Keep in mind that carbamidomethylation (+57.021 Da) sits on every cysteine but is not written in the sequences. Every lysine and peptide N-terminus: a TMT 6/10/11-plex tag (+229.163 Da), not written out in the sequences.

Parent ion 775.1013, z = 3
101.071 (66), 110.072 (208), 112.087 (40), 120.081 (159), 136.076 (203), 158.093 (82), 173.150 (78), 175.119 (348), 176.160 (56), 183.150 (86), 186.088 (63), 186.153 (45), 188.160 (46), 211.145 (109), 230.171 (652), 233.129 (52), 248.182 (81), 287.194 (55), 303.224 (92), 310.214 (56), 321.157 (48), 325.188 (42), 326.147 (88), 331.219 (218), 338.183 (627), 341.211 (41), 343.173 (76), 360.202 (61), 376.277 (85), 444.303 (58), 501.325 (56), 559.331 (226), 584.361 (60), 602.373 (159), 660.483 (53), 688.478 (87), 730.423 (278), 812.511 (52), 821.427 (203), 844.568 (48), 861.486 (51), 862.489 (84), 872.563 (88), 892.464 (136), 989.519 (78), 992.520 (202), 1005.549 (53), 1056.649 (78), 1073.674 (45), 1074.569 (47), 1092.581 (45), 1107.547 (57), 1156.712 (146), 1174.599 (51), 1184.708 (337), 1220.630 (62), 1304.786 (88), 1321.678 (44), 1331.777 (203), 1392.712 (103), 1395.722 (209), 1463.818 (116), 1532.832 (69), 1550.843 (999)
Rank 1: TKPSPSQFMPLVVDYR, 0.99
Elemental formula: C101[13C]8H173N23[15N]2O28S | Theoretical neutral mass: 2322.2812 Da | Error: +0.4 ppm | Share of listed intensity explained: 46% | Cleavages seen: 9 of 15 | Organism: Homo sapiens
Peak assignments:
101.071 66 imm. Q
110.072 208 unknown
112.087 40 imm. R-17
120.081 159 imm. F
136.076 203 imm. Y
158.093 82 y1-17
173.150 78 unknown
175.119 348 y1
176.160 56 unknown
183.150 86 unknown
186.088 63 unknown
186.153 45 unknown
188.160 46 unknown
211.145 109 unknown
230.171 652 intact tag
233.129 52 unknown
248.182 81 unknown
287.194 55 unknown
303.224 92 a1
310.214 56 internal-PLV
321.157 48 y2-17
325.188 42 unknown
326.147 88 unknown
331.219 218 b1
338.183 627 y2
341.211 41 unknown
343.173 76 unknown
360.202 61 unknown
376.277 85 unknown
444.303 58 unknown
501.325 56 unknown
559.331 226 unknown
584.361 60 unknown
602.373 159 unknown
660.483 53 a2
688.478 87 b2
730.423 278 unknown
812.511 52 unknown
821.427 203 unknown
844.568 48 a4
861.486 51 y7
862.489 84 unknown
872.563 88 b4
892.464 136 unknown
989.519 78 unknown
992.520 202 y8
1005.549 53 unknown
1056.649 78 b6
1073.674 45 unknown
1074.569 47 unknown
1092.581 45 unknown
1107.547 57 unknown
1156.712 146 a7
1174.599 51 unknown
1184.708 337 b7
1220.630 62 unknown
1304.786 88 unknown
1321.678 44 unknown
1331.777 203 b8
1392.712 103 unknown
1395.722 209 unknown
1463.818 116 unknown
1532.832 69 unknown
1550.843 999 unknown

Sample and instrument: The sample was taken from Homo sapiens. Proteolysis was carried out with trypsin. Instrument: Q Exactive HF-X. Fragments with a clear isotope pattern were recalculated as singly charged ions.